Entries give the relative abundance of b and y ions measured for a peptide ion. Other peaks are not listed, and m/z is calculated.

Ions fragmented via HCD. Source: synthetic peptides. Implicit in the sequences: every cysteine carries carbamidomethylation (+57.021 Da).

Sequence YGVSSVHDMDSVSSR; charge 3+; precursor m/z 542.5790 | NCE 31
175.119 3 y1
221.092 27 b2
262.151 2 y2
320.160 3 b3
349.183 10 y3
448.251 4 y4
517.222 48 y9 2+
535.283 16 y5
566.756 11 y10 2+
610.272 16 y11 2+
650.310 10 y6
653.788 79 y12 2+
703.322 37 y13 2+
731.833 100 y14 2+
781.351 14 y7
896.378 29 y8
1033.437 27 y9
1132.505 3 y10
1219.537 2 y11
1306.569 2 y12

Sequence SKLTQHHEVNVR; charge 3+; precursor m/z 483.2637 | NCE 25
216.134 15 b2
329.218 4 b3
377.204 11 y6 2+
416.725 4 b7 2+
445.733 7 y7 2+
481.246 4 b8 2+
487.299 4 y4
560.286 30 y9 2+
616.341 7 y5
616.828 100 y10 2+
695.383 4 b6

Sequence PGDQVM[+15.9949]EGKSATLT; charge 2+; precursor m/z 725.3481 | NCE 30
120.066 12 y1
155.081 19 b2
233.150 38 y2
270.108 70 b3
334.197 9 y3
398.167 100 b4
405.234 3 y4
492.266 4 y5
497.235 95 b5
523.235 18 b10 2+
558.753 17 b11 2+
609.277 31 b12 2+
644.271 44 b6
648.311 15 y12 2+
665.819 41 b13 2+
677.383 26 y7
773.313 47 b7
806.425 24 y8
830.335 18 b8
953.461 41 y9
958.430 31 b9
1045.462 9 b10
1052.529 20 y10
1116.499 18 b11
1180.588 5 y11
1217.547 19 b12
1295.615 4 y12
1352.636 5 y13

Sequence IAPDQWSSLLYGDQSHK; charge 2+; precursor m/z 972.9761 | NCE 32
147.113 4 y1
185.128 11 b2
284.172 23 y2
371.204 21 y3
499.262 27 y4
525.267 7 b5
671.311 68 y6
711.346 11 b6
774.876 4 y13 2+
798.378 4 b7
832.389 5 y14 2+
834.374 88 y7
880.916 73 y15 2+
916.434 16 y16 2+
947.458 67 y8
998.494 5 b9
1060.542 28 y9
1111.578 3 b10
1147.574 45 y10
1234.606 100 y11
1420.686 45 y12
1548.744 4 y13
1663.771 6 y14
1760.824 5 y15

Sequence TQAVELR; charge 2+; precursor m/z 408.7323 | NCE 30
175.119 13 y1
230.114 27 b2
258.661 2 y4 2+
288.203 13 y2
301.151 5 b3
400.219 3 b4
417.246 15 y3
516.314 23 y4
587.351 100 y5
715.410 4 y6

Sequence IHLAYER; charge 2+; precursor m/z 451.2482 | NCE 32
175.119 13 y1
251.150 56 b2
364.234 9 b3
394.706 62 y6 2+
467.225 6 y3
538.262 52 y4
651.346 100 y5
788.405 6 y6

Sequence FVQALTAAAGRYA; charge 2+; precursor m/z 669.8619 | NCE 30
247.144 24 b2
253.118 4 y2
375.203 46 b3
409.219 3 y3
446.240 36 b4
447.246 6 y9 2+
466.241 25 y4
537.278 31 y5
543.806 1 b11 2+
546.793 3 y11 2+
559.324 8 b5
608.315 45 y6
660.372 4 b6
679.352 52 y7
731.409 1 b7
780.400 100 y8
893.484 47 y9
964.521 44 y10
1086.605 3 b11
1092.580 28 y11

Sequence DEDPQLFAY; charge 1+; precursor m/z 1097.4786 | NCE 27
245.077 3 b2
253.118 3 y2
360.104 16 b3
400.187 2 y3
457.157 8 b4
513.271 3 y4
585.215 40 b5
641.329 2 y5
698.299 100 b6
738.382 32 y6
845.368 91 b7
853.409 1 y7
916.405 51 b8

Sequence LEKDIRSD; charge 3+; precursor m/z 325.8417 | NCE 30
134.045 6 y1
221.077 8 y2
367.196 18 y6 2+
377.178 41 y3
431.717 4 y7 2+
486.256 3 b4
490.262 75 y4
605.289 100 y5